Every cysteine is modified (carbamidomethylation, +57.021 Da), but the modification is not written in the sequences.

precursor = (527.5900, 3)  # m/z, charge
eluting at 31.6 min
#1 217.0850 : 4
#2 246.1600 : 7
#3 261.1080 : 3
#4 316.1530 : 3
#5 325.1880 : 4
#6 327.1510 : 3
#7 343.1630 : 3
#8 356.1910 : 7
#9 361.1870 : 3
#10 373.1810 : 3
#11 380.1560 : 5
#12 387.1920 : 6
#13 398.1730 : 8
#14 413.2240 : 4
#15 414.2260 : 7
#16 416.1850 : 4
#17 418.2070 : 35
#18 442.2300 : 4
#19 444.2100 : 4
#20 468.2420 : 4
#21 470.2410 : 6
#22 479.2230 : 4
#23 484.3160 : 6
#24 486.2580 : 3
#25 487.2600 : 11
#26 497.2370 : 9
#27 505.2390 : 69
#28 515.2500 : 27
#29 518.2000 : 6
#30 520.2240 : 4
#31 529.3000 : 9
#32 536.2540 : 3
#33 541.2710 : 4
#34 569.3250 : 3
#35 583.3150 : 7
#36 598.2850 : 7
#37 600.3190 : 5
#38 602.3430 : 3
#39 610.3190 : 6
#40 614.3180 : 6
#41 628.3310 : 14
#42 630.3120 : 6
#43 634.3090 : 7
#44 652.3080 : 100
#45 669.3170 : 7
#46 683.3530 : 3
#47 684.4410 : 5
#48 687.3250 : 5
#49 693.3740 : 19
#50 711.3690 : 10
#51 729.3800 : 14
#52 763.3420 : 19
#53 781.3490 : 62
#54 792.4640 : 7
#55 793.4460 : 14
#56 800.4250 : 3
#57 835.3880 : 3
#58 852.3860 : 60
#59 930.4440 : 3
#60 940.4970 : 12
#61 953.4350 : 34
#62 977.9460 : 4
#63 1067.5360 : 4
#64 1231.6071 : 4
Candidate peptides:
#1 TDVAGAITAEFSGDAR [very high]
Elemental formula: C66H105N19O26 | Calculated mass: 1579.7478 Da | Mass error: +0.2 ppm | Intensity explained: 68% | Bond coverage: 13 of 15 | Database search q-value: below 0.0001
Peak labels: y2 246.1600, y3 361.1870, y4 418.2070, y5 505.2390, y6 652.3080, y7 781.3490, y8 852.3860, y9 953.4350, b2 217.0850, b3 316.1530, b4 387.1920, b5 444.2100, b6 515.2500, b7 628.3310, b8 729.3800, b9 800.4250, y6-H2O 634.3090, y7-H2O 763.3420, b6-H2O 497.2370, b7-H2O 610.3190, b8-H2O 711.3690, int(DVAG) 343.1630

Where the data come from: Derived from Phytophthora nicotianae. enzyme=trypsin. Instrument of acquisition: timsTOF Pro.